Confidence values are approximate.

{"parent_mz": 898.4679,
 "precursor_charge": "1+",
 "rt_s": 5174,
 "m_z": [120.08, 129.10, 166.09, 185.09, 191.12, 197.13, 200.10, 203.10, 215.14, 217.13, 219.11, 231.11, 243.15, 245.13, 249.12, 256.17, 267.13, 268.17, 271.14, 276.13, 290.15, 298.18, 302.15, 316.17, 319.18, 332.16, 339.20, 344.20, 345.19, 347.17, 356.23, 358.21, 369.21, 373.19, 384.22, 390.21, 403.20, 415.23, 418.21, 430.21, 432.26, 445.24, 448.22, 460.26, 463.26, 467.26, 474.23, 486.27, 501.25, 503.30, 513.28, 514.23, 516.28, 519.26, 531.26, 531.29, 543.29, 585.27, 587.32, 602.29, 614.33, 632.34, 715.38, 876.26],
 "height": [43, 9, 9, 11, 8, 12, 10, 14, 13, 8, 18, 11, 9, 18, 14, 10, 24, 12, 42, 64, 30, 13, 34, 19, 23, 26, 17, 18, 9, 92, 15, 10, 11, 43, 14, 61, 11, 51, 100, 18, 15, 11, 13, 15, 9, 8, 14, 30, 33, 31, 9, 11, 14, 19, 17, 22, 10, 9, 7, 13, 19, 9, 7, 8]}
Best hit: GAFAALTTF
P(correct): 99%
Monoisotopic mass: 897.4596 Da; Mass error: +1.1 ppm; Matched intensity: 43%; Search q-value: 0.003; From protein: Long-chain-fatty-acid--CoA ligase 1 (ACSL1, P33121); Residues: 34-42
Annotated peaks: 120.08: imm(F); 166.09: y1; 249.12: y2-H2O; 256.17: internal AAL; 267.13: y2; 276.13: b3; 290.15: internal AFA; 319.18: a4; 347.17: b4; 390.21: a5; 418.21: b5; 463.26: y4-H2O; 503.30: a6; 513.28: b6-H2O; 531.29: b6; 614.33: b7-H2O; 632.34: b7; 715.38: b8-H2O

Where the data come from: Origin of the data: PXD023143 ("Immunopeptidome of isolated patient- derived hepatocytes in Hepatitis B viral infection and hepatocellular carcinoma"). The material is from Homo sapiens. Experimental condition: extract: HLA-I bound peptides (immunoprecipitation). Keep in mind that nobody digested this sample with a protease before measuring it. Peptides were fragmented with HCD and the spectra were recorded on Orbitrap Fusion Lumos.